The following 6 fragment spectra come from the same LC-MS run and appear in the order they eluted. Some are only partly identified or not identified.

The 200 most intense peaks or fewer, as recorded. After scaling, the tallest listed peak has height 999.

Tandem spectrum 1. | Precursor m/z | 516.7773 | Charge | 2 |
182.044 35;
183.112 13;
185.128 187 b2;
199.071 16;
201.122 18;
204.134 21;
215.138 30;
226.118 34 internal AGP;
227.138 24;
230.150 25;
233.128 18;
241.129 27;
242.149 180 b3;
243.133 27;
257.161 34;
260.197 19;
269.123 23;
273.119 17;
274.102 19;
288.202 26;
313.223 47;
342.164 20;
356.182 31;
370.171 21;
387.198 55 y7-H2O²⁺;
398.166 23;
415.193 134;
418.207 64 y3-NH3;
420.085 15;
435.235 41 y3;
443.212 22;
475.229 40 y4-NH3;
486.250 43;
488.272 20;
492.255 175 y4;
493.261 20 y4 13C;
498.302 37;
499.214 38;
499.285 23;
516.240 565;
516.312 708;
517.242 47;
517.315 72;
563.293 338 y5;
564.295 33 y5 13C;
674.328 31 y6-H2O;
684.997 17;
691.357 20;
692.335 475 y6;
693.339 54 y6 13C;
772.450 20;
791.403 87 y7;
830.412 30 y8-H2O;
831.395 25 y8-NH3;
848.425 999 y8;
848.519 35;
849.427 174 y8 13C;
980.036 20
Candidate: AIGVEAGPYR 0.99

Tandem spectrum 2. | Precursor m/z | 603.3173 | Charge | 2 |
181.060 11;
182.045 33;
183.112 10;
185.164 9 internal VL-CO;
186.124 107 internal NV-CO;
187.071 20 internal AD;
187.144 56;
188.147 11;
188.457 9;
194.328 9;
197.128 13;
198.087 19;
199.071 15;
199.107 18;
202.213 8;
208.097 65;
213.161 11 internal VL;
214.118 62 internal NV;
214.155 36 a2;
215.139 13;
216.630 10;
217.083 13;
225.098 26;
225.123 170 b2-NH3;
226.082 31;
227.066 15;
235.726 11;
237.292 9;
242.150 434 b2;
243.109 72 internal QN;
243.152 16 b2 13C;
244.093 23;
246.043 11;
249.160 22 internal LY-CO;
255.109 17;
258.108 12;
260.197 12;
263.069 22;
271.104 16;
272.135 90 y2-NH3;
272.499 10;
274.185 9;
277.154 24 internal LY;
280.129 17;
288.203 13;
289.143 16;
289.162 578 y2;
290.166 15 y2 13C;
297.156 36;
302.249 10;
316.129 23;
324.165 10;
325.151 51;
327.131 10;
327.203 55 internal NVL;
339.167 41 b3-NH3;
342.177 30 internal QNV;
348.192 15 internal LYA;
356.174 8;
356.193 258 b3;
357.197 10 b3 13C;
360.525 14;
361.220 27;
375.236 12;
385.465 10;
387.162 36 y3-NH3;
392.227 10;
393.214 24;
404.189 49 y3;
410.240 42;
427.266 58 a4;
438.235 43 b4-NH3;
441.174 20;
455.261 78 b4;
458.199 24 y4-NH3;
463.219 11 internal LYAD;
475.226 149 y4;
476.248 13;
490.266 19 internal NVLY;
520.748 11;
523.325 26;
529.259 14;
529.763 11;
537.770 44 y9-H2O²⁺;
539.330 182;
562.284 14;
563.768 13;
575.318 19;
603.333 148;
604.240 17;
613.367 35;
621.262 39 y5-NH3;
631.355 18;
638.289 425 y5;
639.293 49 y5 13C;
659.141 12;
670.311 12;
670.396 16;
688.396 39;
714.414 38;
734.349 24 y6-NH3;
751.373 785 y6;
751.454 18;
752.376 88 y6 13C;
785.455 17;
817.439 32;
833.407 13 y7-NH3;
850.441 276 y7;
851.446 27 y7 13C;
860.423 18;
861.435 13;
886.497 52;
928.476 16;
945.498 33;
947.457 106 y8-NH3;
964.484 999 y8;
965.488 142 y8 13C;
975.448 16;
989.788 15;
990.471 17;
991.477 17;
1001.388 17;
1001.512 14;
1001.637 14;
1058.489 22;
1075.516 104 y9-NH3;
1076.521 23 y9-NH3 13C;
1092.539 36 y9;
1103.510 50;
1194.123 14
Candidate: LQNVLYADNR 0.99
Probably mixed in: DM(ox)QELVDSVR/2 at m/z 604.28, with b2 263.069, y2 274.185, y3 361.220, y4 476.248, y5 575.318, y6 688.396, y7 817.439, y8 945.498

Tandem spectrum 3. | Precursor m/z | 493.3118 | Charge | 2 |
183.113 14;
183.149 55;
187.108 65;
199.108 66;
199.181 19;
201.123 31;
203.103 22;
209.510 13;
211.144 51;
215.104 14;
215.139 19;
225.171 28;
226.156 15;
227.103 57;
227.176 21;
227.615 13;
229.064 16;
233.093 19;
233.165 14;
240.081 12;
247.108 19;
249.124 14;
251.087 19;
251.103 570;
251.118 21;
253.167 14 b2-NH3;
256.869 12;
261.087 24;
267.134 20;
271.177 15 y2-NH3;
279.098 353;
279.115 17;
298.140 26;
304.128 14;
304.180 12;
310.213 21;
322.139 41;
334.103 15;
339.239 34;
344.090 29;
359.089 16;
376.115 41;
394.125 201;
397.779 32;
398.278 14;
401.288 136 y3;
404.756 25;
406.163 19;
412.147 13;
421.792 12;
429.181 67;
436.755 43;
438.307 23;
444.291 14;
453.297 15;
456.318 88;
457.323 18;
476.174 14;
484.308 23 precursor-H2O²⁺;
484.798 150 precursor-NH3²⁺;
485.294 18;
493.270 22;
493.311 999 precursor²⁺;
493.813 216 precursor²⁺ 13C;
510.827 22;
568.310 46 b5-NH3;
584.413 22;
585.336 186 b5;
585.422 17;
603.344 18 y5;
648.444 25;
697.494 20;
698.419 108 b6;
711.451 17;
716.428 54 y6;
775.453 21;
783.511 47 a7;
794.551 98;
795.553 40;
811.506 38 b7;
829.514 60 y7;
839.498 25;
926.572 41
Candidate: RILSDLIR 0.99

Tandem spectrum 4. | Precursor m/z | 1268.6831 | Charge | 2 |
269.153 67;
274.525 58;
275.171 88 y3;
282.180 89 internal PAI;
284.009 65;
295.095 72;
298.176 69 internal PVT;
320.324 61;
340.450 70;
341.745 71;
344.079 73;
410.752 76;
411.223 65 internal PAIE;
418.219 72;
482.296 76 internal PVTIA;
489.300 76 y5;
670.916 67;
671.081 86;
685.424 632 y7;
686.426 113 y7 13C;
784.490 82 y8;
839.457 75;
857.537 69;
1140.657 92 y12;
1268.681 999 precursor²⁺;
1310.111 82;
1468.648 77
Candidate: VAPAIEADDLGGTSVGDALVPVTIAGK 0.60

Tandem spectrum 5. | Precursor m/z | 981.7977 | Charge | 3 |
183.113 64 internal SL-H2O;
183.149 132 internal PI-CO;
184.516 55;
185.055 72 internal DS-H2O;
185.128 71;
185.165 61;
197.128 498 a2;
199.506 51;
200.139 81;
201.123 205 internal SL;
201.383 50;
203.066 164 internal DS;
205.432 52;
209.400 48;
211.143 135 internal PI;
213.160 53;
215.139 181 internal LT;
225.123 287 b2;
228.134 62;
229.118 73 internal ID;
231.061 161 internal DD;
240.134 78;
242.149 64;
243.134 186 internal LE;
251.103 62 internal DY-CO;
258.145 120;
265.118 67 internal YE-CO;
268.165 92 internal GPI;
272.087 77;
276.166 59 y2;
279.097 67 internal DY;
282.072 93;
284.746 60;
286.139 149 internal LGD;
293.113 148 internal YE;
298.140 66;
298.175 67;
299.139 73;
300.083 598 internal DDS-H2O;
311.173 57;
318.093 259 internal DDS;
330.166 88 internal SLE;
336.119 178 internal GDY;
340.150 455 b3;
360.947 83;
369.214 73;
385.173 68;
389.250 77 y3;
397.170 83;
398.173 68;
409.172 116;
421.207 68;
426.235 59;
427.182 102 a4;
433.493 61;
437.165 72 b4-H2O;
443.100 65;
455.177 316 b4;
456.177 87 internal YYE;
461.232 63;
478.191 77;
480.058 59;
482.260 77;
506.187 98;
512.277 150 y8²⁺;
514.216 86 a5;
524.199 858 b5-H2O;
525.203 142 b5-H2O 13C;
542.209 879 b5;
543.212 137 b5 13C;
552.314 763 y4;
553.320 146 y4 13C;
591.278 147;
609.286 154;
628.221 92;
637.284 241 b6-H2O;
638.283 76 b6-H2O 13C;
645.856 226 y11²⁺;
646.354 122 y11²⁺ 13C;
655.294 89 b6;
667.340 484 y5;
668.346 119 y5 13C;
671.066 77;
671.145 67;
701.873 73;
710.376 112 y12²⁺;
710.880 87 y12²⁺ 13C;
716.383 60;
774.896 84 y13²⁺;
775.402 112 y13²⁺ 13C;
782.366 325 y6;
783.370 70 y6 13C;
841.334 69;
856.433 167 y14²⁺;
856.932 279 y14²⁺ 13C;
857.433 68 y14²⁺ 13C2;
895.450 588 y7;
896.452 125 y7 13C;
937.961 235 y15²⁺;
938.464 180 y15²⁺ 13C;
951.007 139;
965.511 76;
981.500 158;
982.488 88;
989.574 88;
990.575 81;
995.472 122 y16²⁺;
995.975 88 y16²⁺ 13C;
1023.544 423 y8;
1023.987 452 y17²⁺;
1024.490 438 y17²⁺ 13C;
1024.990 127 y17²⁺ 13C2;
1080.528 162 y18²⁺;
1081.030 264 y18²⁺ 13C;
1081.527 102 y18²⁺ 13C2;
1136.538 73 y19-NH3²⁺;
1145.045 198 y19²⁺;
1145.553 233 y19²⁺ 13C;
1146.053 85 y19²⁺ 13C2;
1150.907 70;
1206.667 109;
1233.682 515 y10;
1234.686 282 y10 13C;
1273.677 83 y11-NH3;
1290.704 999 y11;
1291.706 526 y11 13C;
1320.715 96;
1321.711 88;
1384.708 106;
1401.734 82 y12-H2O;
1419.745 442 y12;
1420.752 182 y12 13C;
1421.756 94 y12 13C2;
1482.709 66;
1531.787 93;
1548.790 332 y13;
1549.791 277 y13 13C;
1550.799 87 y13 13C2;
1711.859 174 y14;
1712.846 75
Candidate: (pyro)-QIDDSLELGDYYEEGPIKLDDYLTR 0.99

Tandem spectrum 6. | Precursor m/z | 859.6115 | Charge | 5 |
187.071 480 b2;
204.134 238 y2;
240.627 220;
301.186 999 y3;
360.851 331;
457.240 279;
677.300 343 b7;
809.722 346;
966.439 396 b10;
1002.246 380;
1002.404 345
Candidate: DAAPNHAFAAFYSWLDREFGADALLHFGTHGALEFM(ox)PGK 0.60

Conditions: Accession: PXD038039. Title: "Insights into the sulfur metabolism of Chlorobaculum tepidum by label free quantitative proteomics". organism=Chlorobaculum tepidum TLS. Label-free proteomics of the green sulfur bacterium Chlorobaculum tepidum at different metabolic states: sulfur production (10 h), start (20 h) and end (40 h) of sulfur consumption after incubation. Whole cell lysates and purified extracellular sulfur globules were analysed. Experimental condition: material: whole cell lysate; time: 20 hours post incubation. The protease here was trypsin. Fragmentation was carried out by HCD.